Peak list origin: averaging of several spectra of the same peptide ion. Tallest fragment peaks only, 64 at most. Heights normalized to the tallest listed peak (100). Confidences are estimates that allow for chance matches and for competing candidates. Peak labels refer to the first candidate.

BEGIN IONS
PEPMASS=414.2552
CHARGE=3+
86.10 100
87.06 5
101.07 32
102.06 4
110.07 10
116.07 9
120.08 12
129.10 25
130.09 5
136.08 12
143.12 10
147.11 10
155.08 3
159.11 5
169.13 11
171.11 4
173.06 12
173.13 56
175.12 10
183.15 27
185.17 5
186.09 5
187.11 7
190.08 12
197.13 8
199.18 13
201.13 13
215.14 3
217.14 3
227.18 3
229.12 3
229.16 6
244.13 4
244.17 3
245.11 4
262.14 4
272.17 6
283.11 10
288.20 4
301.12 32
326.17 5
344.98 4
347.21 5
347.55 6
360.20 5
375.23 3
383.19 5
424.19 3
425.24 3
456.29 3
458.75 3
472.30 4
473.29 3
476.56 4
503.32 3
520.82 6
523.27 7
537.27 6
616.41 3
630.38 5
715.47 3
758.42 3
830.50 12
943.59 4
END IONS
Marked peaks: 86.10 [imm(L/I)]; 129.10 [y1-18]; 130.09 [y1-17]; 147.11 [y1]; 173.13 [a2]; 201.13 [b2]; 244.13 [y2-18]; 245.11 [y2-17]; 262.14 [y2]; 326.17 [internal PID]; 347.55 [y9^3+]; 375.23 [y3]; 425.24 [internal PIDV]; 456.29 [internal DVLK]; 472.30 [y8^2+]; 503.32 [y4]; 520.82 [y9^2+]; 616.41 [y5]; 715.47 [y6]; 830.50 [y7]; 943.59 [y8]
Hits:
  SLPIDVLKIDK (0.99)
Elemental formula: C57H101N13O17 | Protein's organism: Escherichia coli | Order taken from the database: S1-L2

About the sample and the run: Sample from Escherichia coli. Spectra were acquired by HCD fragmentation.